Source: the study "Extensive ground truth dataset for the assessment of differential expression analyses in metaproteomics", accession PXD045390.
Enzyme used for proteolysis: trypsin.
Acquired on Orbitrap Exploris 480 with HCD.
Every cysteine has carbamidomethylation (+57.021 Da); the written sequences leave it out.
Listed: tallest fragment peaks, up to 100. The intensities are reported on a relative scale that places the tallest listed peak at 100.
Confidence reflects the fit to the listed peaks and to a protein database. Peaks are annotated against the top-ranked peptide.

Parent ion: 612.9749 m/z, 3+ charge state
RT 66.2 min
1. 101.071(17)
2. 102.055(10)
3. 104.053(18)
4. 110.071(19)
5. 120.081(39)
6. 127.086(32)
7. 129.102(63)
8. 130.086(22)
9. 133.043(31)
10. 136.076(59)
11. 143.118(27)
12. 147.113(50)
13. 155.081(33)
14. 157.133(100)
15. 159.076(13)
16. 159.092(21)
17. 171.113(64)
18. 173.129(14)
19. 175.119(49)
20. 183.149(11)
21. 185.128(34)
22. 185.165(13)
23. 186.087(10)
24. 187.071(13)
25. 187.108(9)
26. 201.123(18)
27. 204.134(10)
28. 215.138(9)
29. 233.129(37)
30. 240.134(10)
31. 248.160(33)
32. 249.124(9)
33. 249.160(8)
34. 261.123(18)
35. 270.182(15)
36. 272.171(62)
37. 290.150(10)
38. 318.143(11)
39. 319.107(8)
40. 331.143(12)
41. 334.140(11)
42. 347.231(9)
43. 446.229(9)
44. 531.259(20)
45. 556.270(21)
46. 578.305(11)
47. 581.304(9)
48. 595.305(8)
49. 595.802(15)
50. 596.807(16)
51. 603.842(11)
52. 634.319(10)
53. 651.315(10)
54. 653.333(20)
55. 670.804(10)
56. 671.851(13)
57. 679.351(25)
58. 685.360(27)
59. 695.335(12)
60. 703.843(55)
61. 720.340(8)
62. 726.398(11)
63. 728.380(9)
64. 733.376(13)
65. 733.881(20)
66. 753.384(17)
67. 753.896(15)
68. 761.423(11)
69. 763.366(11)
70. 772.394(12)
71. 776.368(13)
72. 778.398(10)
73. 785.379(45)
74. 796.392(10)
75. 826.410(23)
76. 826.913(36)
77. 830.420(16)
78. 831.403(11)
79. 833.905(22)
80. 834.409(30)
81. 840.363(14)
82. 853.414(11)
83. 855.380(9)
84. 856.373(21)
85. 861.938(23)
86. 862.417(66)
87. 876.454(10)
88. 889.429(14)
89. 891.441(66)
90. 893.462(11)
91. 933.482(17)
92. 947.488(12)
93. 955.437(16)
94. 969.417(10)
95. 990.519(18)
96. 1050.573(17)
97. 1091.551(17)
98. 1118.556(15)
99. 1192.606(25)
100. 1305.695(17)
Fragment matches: y(1) +K = 147.113, y(2) +T = 248.160, y(3) +V = 347.231, y(7) = 761.423, y(8) +D = 876.454, y(9) +A = 947.488, y(11)++ +DK = 595.802, y(12)++ +D = 653.333, y(13)++ +T = 703.843, y(14)++ +Y = 785.379, y(15)++ +P = 833.905, y(15)+++ = 556.270, y(16)++ +G = 862.417, b(2) +IG = 171.113, y(1)-H2O = 129.102, y(1)-NH3 = 130.086, y(5)-H2O++ = 270.182, y(13)-CH4SO++ = 671.851, y(13)-NH3++ = 695.335, y(14)-CH4SO++ = 753.384, y(14)-H2O++ = 776.368, y(16)-CH4SO++ = 830.420, y(16)-H2O++ = 853.414, a(2) = 143.118, GPY internal = 318.143, imm(M) = 104.053, imm(Y) = 136.076, y(15)++ isotope = 834.409
ID: IGPYTDDKADM(ox)GPLVTK - confident, 99%
Modified residues: oxidation on M11; Elemental formula: C80H129N19O28S; Error: +2.9 ppm; Matched intensity: 36%
Looks chimeric with: IGCTVITTVGSDDKIEK (3+), giving b(3) = 331.143, b(5) = 531.259, y(8) = 891.441, y(11) = 1192.606, y(12) = 1305.695